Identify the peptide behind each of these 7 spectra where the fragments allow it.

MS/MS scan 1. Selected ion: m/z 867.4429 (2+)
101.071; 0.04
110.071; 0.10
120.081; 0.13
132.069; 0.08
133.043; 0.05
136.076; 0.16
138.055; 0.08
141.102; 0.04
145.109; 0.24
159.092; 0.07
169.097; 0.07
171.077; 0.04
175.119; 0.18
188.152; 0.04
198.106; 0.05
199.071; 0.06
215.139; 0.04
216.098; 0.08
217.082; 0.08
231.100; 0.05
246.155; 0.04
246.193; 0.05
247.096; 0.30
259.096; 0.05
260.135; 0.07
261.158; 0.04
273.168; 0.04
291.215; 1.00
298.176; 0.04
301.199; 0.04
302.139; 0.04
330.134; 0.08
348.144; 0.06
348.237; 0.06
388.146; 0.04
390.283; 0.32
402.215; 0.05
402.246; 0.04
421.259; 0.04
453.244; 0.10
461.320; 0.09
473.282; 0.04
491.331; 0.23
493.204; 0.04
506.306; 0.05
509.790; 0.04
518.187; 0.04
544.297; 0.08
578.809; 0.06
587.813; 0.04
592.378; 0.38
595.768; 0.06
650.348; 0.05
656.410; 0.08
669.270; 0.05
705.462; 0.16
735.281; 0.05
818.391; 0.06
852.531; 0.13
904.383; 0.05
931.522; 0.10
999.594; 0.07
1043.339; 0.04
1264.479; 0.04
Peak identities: no ion series assigned
Top candidate: no confident match

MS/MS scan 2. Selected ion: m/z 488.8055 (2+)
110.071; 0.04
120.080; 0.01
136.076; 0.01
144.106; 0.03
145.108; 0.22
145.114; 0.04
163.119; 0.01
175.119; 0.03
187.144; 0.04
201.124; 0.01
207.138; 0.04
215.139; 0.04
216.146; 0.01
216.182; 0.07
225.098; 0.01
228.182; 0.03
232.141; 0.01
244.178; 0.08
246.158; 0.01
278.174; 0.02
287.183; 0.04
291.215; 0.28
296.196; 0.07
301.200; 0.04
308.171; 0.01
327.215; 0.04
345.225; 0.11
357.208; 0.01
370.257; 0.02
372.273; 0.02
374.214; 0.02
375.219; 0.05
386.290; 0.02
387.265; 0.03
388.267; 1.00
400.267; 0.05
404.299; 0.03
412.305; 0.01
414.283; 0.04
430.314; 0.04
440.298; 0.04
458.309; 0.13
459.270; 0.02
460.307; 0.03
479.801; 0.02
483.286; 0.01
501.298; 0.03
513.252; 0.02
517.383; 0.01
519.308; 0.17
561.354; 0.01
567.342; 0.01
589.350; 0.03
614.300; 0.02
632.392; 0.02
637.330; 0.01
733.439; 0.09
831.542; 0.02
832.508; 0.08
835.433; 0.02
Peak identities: no ion series assigned
Top candidate: not identified

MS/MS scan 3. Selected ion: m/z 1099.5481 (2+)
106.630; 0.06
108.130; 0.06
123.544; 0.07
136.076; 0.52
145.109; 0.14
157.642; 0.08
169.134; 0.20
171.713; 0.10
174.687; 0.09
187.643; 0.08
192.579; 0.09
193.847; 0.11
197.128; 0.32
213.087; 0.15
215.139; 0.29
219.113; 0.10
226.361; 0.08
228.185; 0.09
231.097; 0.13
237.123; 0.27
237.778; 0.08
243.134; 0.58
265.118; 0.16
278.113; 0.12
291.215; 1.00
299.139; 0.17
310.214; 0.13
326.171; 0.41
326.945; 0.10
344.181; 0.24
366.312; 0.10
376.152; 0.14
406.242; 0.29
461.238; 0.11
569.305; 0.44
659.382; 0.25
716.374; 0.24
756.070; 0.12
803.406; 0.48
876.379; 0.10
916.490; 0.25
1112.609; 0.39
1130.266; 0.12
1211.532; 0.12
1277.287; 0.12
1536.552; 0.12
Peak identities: no ion series assigned
Top candidate: no peptide assigned

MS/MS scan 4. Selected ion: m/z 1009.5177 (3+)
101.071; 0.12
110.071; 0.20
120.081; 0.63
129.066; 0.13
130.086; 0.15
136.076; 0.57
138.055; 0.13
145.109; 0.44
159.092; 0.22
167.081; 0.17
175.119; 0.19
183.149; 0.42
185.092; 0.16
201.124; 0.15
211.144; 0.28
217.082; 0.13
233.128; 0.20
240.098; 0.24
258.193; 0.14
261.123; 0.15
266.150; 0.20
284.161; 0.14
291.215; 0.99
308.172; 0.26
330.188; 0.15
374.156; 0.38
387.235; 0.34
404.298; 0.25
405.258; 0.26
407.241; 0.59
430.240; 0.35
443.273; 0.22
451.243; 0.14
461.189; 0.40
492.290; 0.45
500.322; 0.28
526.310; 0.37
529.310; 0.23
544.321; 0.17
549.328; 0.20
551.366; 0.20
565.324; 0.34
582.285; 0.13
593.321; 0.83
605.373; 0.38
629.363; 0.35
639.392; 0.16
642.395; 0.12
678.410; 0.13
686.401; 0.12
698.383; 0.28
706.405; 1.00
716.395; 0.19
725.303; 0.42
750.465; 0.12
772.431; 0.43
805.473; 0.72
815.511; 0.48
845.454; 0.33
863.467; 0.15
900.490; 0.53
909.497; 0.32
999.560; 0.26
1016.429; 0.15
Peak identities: 291.215 (y_1); 120.081 (imm(F)); 136.076 (imm(Y)); 145.109 (cleaved tag); 430.240 (b_3); 909.497 (y_6); 529.310 (b_4); 110.071 (imm(H)); 451.243 (y_2); 642.395 (b_5)
Top candidate: (itraq4)-AVDVLSELSYAPMTPDHFPTLFC(cam)K(itraq4)
Confidence: uncertain, 45%

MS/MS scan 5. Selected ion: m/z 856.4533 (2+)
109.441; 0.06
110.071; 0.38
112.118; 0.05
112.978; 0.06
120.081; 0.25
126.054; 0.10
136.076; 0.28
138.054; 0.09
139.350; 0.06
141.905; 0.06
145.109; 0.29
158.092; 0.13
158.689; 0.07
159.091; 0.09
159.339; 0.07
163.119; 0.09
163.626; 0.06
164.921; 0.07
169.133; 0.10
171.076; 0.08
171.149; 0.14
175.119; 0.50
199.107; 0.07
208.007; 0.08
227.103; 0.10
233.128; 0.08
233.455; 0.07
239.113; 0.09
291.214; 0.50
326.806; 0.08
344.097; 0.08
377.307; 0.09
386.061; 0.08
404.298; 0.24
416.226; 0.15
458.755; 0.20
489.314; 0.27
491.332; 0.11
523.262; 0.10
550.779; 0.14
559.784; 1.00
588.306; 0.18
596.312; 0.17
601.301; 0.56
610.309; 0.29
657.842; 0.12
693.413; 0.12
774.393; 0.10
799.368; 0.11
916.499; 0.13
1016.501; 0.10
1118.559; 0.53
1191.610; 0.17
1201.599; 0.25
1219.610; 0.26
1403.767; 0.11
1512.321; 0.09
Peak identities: no ion series assigned
Top candidate: no confident match

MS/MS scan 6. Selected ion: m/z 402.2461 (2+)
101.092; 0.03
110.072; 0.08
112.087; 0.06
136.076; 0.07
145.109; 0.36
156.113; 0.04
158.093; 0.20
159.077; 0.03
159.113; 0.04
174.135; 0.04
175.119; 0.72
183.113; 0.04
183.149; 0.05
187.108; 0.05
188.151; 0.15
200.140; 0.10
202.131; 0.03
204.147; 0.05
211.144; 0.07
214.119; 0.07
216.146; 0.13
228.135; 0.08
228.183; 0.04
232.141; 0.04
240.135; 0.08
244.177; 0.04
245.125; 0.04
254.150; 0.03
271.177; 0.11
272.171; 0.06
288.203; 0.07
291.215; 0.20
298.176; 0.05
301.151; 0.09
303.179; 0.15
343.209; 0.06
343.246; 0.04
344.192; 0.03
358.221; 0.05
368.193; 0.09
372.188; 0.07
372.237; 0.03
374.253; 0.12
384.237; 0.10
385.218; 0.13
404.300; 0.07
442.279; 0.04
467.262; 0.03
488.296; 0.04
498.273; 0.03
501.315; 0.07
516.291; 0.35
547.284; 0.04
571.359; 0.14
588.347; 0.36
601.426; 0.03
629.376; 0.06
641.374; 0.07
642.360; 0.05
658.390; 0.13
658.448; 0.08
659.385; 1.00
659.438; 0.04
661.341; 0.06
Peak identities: no ion series assigned
Top candidate: none found

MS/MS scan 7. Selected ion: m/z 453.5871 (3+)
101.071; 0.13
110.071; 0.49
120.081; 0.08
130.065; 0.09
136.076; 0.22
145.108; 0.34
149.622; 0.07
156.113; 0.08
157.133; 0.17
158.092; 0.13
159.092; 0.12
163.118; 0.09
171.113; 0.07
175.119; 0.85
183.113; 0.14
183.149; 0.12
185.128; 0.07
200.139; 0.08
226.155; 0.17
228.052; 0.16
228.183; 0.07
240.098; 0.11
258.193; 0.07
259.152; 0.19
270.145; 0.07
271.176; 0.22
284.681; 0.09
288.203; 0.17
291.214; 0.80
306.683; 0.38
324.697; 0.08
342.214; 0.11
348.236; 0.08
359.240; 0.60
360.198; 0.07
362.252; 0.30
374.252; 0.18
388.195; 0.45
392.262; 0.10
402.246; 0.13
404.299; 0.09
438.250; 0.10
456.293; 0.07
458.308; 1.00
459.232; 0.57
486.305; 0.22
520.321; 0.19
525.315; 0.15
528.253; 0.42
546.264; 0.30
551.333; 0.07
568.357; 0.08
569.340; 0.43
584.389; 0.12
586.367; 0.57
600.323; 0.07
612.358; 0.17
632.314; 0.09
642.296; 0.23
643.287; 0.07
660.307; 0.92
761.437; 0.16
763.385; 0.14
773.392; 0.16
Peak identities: no ion series assigned
Top candidate: unassigned

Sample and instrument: The sample was taken from Mus musculus. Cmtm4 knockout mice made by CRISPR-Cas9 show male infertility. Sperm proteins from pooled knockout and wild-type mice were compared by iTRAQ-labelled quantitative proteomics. Conditions of this sample: material: sperm; itraq mix: Cmtm4 knockout and wild type. Digestion: trypsin. Instrument: Q Exactive.